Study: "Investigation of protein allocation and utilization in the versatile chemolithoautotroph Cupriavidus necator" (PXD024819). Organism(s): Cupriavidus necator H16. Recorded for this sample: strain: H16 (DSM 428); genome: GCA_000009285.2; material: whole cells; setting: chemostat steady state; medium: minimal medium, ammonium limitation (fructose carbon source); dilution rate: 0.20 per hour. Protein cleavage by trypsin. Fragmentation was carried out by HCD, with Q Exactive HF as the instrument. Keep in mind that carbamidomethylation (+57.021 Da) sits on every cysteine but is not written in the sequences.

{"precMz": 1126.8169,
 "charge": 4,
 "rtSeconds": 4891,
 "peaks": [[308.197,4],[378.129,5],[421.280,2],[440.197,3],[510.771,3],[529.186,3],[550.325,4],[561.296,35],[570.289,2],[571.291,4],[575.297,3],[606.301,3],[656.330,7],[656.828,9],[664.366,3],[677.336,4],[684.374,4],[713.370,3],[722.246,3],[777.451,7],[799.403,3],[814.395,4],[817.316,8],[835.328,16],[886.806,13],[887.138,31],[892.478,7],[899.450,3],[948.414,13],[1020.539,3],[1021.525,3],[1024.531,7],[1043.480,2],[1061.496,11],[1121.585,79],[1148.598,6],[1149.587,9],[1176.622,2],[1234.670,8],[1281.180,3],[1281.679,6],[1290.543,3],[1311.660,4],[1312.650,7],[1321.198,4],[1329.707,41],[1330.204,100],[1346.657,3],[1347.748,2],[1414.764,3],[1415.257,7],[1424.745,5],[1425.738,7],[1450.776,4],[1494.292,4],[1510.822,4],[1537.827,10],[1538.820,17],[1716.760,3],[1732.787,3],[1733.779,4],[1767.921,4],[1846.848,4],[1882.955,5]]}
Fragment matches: int(IPP) = 308.197; b3 = 378.129; int(IPPI) = 421.280; int(PPILE) = 550.325; y10 2+ = 561.296; int(PCSIL) = 571.291; y5 = 606.301; int(PPILEN) = 664.366; y6 = 677.336; int(PCSILL) = 684.374; b6 = 722.246; y7 = 814.395; b7-H2O = 817.316; b7 = 835.328; y23 3+ = 887.138; b8 = 948.414; y9 = 1024.531; b9-H2O = 1043.480; b9 = 1061.496; y10 = 1121.585; y31 3+ = 1148.598; y11 = 1234.670; y22 2+ = 1281.679; y23-H2O 2+ = 1321.198; y23 2+ = 1330.204; y12 = 1347.748; y25 2+ = 1415.257; y26 2+ = 1450.776; y27 2+ = 1494.292; y13 = 1510.822; b16 = 1732.787; b16 iso1 = 1733.779; y15 = 1767.921; y16 = 1882.955
Putative IDs:
1. DFDPCSILLNNDLSAGIPPILENIN[Deamidated]EQYLLPPLHAGWSTR (good)
2. DFDPCSILLNNDLSAGIPPILEN[Deamidated]INEQYLLPPLHAGWSTR (speculative)
The peaks do not settle the modification site.
Modified residues: deamidation on N25; Monoisotopic mass: 4503.2421 Da; Explained intensity: 68%; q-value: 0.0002; Taxon: Cupriavidus necator; Precursor neutral mass: 4503.238 Da